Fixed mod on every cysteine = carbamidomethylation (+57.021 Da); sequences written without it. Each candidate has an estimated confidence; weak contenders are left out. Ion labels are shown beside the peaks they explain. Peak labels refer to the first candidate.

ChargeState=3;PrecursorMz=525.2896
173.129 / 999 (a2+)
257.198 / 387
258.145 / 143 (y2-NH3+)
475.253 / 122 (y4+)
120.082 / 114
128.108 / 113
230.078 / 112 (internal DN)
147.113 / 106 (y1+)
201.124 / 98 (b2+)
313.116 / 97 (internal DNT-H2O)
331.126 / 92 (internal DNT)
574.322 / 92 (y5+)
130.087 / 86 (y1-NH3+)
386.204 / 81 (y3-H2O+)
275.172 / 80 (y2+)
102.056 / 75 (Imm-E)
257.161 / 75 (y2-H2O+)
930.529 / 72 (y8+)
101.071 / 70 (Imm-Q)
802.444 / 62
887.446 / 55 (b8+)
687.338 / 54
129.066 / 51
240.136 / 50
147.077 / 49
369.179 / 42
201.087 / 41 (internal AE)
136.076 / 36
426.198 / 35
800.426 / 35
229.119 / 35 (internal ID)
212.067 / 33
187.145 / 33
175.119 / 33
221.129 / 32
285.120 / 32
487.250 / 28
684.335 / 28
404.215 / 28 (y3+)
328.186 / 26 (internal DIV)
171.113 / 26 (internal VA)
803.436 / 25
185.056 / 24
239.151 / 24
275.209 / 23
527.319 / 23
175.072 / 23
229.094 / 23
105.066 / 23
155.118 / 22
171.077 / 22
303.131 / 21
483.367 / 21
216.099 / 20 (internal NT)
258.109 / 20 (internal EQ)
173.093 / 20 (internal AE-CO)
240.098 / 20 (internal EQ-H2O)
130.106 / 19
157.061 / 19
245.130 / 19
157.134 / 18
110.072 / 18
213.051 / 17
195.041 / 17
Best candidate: SIDNTLKDIVAEQK, very high
PTMs: none | Elemental formula: C67H116N18O25 | Calculated mass: 1572.8359 Da | Bonds covered: 8 of 13 | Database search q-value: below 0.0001 | Residues whose order the peaks leave open: S1-I2, D3-L6, K7-D8

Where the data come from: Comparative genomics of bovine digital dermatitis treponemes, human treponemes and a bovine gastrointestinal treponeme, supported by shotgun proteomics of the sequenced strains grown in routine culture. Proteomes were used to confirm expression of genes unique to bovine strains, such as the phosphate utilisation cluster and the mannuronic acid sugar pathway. Sample conditions: material: cell pellet. The digestion used trypsin. Recorded on Q Exactive.